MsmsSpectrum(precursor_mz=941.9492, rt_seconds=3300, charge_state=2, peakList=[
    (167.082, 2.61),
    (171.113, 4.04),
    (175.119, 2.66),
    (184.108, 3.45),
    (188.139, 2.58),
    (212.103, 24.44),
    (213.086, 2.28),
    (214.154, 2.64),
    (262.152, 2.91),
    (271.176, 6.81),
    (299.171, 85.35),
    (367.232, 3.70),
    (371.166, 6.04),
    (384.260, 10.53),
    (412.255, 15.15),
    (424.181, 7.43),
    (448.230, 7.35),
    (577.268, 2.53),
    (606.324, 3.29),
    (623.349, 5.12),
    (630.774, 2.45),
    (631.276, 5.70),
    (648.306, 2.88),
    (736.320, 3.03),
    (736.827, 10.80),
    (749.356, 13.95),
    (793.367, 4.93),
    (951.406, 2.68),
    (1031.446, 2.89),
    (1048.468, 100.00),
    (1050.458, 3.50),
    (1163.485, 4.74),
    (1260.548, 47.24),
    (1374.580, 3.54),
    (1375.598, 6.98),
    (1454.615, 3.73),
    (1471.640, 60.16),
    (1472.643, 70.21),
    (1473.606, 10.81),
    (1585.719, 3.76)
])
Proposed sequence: IGQLPNPDPSDTAEWSR
Confidence: almost certain, 99%
Not ruled out: none
PTMs: none
Formula: C81H123N23O29
Calculated mass: 1881.8857 Da
Mass error: -1.0 ppm
Share of listed intensity explained: 90%
Organism: Sordaria macrospora
Ion assignments:
b2: 171.11
y1: 175.12
PN-CO internal: 184.11
PN internal: 212.10
PD internal: 213.09
y2: 262.15
a3: 271.18
b3: 299.17
a4: 384.26
b4: 412.26
PNPD internal: 424.18
y3: 448.23
y4: 577.27
b6-NH3: 606.32
b6: 623.35
y11++: 630.77
y5-NH3: 631.28
y5: 648.31
y13++: 736.32
y6: 749.36
y8: 951.41
y9-NH3: 1031.45
y9: 1048.47
y10: 1163.49
y11: 1260.55
y12: 1374.58
y13-NH3: 1454.62
y13: 1471.64
y13 isotope: 1472.64

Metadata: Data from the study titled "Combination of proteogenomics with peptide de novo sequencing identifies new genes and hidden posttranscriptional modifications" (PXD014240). This sample is of Sordaria macrospora origin. Conditions of this sample: strain: R19027 (wild type); genotype: wild type; genome: PRJNA391581; material: mycelium; time: 7 days; medium: BMM liquid medium; method: trypsin digestion, pH 8. Proteolysis was carried out with trypsin.